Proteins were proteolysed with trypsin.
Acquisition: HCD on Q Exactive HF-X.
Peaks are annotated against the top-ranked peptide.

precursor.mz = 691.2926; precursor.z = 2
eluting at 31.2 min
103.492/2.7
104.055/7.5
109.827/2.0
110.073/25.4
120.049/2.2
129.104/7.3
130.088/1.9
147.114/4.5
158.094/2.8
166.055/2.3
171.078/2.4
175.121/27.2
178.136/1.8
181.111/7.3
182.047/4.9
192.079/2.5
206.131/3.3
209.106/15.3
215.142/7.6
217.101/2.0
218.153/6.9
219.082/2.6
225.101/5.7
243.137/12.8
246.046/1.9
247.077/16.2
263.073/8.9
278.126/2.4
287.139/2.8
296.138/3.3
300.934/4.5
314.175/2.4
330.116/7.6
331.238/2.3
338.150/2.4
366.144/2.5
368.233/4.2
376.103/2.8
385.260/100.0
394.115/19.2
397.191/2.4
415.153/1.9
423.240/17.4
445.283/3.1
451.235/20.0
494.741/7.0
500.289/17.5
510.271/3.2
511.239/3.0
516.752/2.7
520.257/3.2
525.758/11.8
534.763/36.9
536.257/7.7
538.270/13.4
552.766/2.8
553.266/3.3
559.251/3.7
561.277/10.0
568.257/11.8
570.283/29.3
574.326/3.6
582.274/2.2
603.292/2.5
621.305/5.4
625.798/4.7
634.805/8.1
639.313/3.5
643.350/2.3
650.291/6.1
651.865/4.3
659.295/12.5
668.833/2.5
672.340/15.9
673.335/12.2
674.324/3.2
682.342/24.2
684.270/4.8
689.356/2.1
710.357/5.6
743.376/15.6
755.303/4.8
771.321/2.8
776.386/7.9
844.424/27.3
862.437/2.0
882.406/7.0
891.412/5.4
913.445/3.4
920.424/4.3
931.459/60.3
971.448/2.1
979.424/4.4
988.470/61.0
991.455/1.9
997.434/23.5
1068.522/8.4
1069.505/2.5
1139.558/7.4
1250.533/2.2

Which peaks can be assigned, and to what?
- 104.055: imm. M
- 129.104: y1-H2O+
- 130.088: y1-NH3+
- 147.114: y1+
- 218.153: y2+
- 219.082: a2+
- 247.077: b2+
- 330.116: b3-CH4SO+
- 331.238: y3+
- 376.103: b3-H2O+
- 394.115: b3+
- 445.283: y4+
- 494.741: y9++
- 536.257: y10-CH4SO++
- 559.251: y10-H2O++
- 568.257: y10++
- 574.326: y5+
- 659.295: p-CH4SO++
- 689.356: y6+
- 776.386: y7+
- 891.412: y8+
- 971.448: y9-NH3+
- 988.470: y9+
- 1250.533: y11+

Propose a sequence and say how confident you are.
MDM[+15.9949]PDSDENLAK
Conf.: secure

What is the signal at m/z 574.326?
The peak at m/z 574.326 is y5+: the last 5 residues (ENLAK), charge 1+.